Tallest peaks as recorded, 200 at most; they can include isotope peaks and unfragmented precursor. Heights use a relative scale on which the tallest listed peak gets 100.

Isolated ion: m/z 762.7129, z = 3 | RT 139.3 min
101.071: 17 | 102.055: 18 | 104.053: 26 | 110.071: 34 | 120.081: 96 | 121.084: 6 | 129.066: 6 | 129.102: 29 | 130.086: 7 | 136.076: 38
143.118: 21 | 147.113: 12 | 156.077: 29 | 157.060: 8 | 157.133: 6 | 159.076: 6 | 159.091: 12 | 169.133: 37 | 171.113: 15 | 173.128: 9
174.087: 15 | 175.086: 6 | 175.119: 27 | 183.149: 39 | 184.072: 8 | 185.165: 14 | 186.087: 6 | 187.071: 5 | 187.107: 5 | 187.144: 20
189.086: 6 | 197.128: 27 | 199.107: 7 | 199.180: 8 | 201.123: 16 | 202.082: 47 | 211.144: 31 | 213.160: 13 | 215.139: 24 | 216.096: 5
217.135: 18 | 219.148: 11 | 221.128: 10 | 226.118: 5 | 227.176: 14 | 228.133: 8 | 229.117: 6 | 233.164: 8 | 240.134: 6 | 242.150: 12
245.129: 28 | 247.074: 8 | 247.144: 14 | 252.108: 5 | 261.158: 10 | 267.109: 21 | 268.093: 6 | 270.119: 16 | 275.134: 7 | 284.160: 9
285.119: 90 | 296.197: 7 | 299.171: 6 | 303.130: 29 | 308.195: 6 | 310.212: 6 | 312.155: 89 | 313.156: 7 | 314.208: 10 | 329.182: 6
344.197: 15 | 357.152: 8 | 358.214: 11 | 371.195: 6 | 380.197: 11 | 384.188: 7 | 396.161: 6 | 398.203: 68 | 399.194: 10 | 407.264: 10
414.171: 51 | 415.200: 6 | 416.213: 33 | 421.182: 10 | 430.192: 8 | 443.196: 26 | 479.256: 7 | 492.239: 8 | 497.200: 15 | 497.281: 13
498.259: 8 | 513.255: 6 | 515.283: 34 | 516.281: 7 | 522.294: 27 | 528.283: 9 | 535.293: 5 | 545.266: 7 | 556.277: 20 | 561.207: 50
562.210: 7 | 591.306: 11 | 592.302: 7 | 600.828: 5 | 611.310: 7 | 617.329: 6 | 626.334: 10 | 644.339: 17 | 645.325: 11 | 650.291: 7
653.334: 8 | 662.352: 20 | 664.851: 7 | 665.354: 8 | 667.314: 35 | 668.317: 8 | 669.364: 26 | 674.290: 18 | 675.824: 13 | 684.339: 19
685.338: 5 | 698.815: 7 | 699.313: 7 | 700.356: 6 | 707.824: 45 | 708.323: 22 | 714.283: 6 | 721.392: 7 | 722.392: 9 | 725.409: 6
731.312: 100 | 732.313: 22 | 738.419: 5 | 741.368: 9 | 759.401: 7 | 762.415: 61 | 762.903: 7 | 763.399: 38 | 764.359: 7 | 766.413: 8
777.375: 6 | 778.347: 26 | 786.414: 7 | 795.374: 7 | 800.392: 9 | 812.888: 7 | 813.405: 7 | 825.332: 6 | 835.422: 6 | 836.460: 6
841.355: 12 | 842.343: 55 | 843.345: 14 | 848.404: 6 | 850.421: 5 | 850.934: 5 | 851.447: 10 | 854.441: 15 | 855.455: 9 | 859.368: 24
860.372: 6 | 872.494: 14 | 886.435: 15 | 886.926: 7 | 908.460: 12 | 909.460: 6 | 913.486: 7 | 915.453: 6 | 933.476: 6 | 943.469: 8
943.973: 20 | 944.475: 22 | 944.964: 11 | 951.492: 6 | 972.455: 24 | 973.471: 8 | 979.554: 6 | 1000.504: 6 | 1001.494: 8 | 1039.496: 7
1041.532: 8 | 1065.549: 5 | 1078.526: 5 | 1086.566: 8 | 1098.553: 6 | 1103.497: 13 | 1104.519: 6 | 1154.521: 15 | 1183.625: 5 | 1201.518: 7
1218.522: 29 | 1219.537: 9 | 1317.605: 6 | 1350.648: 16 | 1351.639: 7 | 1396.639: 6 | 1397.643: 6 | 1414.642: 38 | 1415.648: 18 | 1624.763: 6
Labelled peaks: 156.077 = y1, 270.119 = y2, 357.152 = y3, 414.171 = y4, 561.207 = y5, 674.290 = y6, 731.312 = y7, 859.368 = y8, 430.192 = y8²⁺, 972.455 = y9, 1103.497 = y10, 1218.522 = y11, 1414.642 = y13, 707.824 = y13²⁺, 764.359 = y14²⁺, 812.888 = y15²⁺, 886.435 = y16²⁺, 202.082 = b2, 303.130 = b3, 416.213 = b4, 515.283 = b5, 662.352 = b6, 759.401 = b7, 872.494 = b8, 1183.625 = b11, 252.108 = y2-H2O, 396.161 = y4-H2O, 667.314 = y7-CH4SO, 714.283 = y7-NH3, 795.374 = y8-CH4SO, 841.355 = y8-H2O, 842.343 = y8-NH3, 421.182 = y8-H2O²⁺, 908.460 = y9-CH4SO, 1039.496 = y10-CH4SO, 1154.521 = y11-CH4SO, 650.291 = y12-H2O²⁺, 1350.648 = y13-CH4SO, 1396.639 = y13-H2O, 675.824 = y13-CH4SO²⁺, 698.815 = y13-H2O²⁺, 699.313 = y13-NH3²⁺, 184.072 = b2-H2O, 285.119 = b3-H2O, 398.203 = b4-H2O, 498.259 = b5-NH3, 644.339 = b6-H2O, 645.325 = b6-NH3, 174.087 = a2, 275.134 = a3, 143.118 = internal GI-CO, 169.133 = internal PV-CO, 171.113 = internal GI, 183.149 = internal PL-CO, 185.165 = internal IV-CO, 186.087 = internal QG, 187.144 = internal TI-CO, 189.086 = internal ST, 197.128 = internal PV, 211.144 = internal PL, 213.160 = internal IV, 215.139 = internal TI, 217.135 = internal FP-CO, 219.148 = internal VF-CO, 242.150 = internal LQ, 245.129 = internal FP, 247.074 = internal DM, 247.144 = internal VF, 296.197 = internal TIV-H2O, 299.171 = internal LQG, 308.195 = internal PLP, 310.212 = internal LPV, 312.155 = internal PVD, 314.208 = internal TIV, 344.197 = internal VFP, 358.214 = internal FPL, 407.264 = internal PLPV, 443.196 = internal PVDM, 522.294 = internal PLPVD, 556.277 = internal PVDML, 653.334 = internal PLPVDM, 684.339 = internal PVDMLQ, 101.071 = immonium Q, 104.053 = immonium M, 110.071 = immonium H, 120.081 = immonium F, 121.084 = immonium F iso1, 313.156 = internal PVD iso1, 562.210 = y5 iso1, 668.317 = y7-CH4SO iso1, 685.338 = internal PVDMLQ iso1, 708.323 = y13²⁺ iso1, 732.313 = y7 iso1, 843.345 = y8-NH3 iso1, 860.372 = y8 iso1, 909.460 = y9-CH4SO iso1, 1397.643 = y13-H2O iso1, 1415.648 = y13 iso1
Possible identities:
1) NSTIVFPLPVDMLQGIM(ox)GSNH (confidence 99%)
Modifications: oxidation on M17; Calculated monoisotopic mass: 2285.1184 Da; Precursor mass error: -0.7 ppm; Intensity explained: 66%; Bonds covered: 18 of 20; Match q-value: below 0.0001; Protein's organism: Mus musculus; Observed mass: 2285.117 Da; Order not fixed by the main ion series: N1-S2, P9-V10

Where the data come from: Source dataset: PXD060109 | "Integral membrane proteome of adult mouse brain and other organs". This sample is of Mus musculus origin. Experimental condition: genotype: wild type; material: lung; extract: integral membrane fraction (carbonate-extracted); time: adult. Protein cleavage by trypsin.